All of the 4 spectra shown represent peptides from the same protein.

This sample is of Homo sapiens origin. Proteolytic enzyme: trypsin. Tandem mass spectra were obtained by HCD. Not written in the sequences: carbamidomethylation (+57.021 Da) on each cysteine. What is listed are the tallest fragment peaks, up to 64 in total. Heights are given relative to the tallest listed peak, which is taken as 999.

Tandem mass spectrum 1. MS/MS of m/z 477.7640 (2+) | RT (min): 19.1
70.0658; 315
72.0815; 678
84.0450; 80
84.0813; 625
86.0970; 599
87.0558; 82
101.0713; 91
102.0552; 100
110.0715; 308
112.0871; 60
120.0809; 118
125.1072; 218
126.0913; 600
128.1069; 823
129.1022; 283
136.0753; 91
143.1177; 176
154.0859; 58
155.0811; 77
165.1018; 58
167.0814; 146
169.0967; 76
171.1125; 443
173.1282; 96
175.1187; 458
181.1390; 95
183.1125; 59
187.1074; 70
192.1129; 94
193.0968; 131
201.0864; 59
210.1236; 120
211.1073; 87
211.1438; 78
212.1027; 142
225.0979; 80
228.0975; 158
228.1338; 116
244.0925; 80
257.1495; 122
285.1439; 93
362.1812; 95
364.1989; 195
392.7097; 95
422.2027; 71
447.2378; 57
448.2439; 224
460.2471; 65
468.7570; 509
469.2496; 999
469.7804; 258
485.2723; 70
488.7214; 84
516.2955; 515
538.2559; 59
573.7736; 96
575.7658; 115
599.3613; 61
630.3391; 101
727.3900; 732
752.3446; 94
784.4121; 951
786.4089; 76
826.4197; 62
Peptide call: [Acetyl]-KGPNPLMR
Estimated confidence: 0.98
Ions assigned:
y1 175.12
y4 516.30
y5 630.34
y6 727.39
y6++ 364.20
y7 784.41
y7++ 392.71
b1 171.11
b2 228.13
b2-H2O 210.12
b2-NH3 211.11
b4-NH3 422.20
a1 143.12
precursor-H2O++ 468.76
precursor-NH3++ 469.25
int. GP 155.08
int. PL 211.14
int. PN 212.10
P immonium 70.07
K-NH3 immonium 84.08
L/I immonium 86.10
N immonium 87.06
R-NH3 immonium 112.09

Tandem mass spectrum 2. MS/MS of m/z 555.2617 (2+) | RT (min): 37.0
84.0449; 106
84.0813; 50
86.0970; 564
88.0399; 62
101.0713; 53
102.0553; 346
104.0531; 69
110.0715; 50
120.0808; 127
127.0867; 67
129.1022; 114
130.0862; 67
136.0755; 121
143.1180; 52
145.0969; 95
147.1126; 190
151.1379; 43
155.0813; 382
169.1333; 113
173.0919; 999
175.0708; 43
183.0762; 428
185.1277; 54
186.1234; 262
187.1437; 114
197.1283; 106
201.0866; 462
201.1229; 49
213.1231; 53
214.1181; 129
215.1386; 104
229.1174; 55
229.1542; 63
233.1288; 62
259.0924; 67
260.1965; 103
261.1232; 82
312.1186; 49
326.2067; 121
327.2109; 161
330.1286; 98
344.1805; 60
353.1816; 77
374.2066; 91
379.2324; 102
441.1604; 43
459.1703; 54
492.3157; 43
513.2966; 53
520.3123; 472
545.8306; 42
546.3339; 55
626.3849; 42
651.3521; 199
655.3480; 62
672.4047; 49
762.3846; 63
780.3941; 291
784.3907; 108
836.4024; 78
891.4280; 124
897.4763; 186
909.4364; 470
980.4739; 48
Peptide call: [Acetyl]-SAEEMPYLK
Estimated confidence: 0.99
Ions assigned:
y1 147.11
y2 260.20
y4 520.31
y5 651.35
y6 780.39
y7 909.44
y8 980.47
b2 201.09
b3 330.13
b4 459.17
y1-H2O 129.10
y1-NH3 130.09
y6-H2O 762.38
y7-H2O 891.43
b2-H2O 183.08
b3-H2O 312.12
b4-H2O 441.16
a1 102.06
a2 173.09
int. PY-CO 233.13
int. EE 259.09
int. PY 261.12
int. PYL 374.21
E-H2O immonium 84.04
K-NH3 immonium 84.08
L/I immonium 86.10
M immonium 104.05
Y immonium 136.08

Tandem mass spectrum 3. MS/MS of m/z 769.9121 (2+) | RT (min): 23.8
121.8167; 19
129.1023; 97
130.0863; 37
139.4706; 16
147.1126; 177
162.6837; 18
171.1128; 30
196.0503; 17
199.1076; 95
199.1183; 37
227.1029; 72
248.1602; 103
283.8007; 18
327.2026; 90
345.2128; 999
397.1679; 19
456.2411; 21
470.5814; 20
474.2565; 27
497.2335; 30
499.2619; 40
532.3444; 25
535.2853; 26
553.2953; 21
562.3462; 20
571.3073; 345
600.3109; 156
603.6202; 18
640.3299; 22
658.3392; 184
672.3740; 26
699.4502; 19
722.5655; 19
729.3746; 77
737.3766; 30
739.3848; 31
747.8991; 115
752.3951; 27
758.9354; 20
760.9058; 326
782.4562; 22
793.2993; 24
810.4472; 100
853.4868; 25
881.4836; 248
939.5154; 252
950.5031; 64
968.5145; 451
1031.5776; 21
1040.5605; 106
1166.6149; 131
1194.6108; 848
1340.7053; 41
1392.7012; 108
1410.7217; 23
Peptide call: [Acetyl]-RNSVTPLASPEPTK
Estimated confidence: 0.99
Ions assigned:
y1 147.11
y2 248.16
y3 345.21
y4 474.26
y5 571.31
y6 658.34
y7 729.37
y9 939.52
y10 1040.56
y13 1340.71
b1 199.12
b4 499.26
b5 600.31
b7 810.45
b8 881.48
b9 968.51
b11 1194.61
b13 1392.70
y1-H2O 129.10
y1-NH3 130.09
y3-H2O 327.20
y4-H2O 456.24
y5-H2O 553.30
y6-H2O 640.33
b9-H2O 950.50
a7 782.46
a8 853.49
a11 1166.61
precursor-H2O++ 760.91
int. TP-CO 171.11
int. TP 199.11
int. PE 227.10

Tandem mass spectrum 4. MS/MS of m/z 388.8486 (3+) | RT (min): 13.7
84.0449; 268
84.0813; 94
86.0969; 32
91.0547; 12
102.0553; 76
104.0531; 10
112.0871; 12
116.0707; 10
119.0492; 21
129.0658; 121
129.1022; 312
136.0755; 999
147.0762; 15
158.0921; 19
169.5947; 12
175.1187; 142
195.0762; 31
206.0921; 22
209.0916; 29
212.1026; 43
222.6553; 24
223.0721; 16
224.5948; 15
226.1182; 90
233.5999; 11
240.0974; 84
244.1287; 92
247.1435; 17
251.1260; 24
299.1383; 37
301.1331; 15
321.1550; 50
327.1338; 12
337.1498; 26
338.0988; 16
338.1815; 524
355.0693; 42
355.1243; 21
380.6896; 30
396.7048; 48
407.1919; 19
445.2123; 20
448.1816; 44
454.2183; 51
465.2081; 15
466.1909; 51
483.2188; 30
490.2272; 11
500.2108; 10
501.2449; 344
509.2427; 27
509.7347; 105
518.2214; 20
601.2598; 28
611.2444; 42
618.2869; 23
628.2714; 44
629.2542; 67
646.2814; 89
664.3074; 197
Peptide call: EQDKYYYR
Estimated confidence: 0.99
Ions assigned:
y1 175.12
y2 338.18
y2++ 169.59
y3 501.24
y3++ 251.13
y4 664.31
y5++ 396.70
y6++ 454.22
y1-NH3 158.09
y2-NH3 321.16
y6-H2O++ 445.21
y7-H2O++ 509.24
y7-NH3++ 509.73
b2-H2O 240.10
b3-H2O 355.12
b4-H2O 483.22
b5-H2O 646.28
a1 102.06
int. DK 244.13
int. YY-CO 299.14
int. YY 327.13
int. DKY 407.19
int. KYYY 618.29
E-H2O immonium 84.04
K-NH3 immonium 84.08
R-NH3 immonium 112.09
Y immonium 136.08

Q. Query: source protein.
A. 6-phosphofructo-2-kinase/fructose-2,6-bisphosphatase 3 (PFKFB3, Q16875).

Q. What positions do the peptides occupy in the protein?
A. EQDKYYYR (349-356), SAEEMPYLK (403-411), KGPNPLMR (451-458), RNSVTPLASPEPTK (459-472).

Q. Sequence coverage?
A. The protein has 520 residues and they cover 39 of them (8%).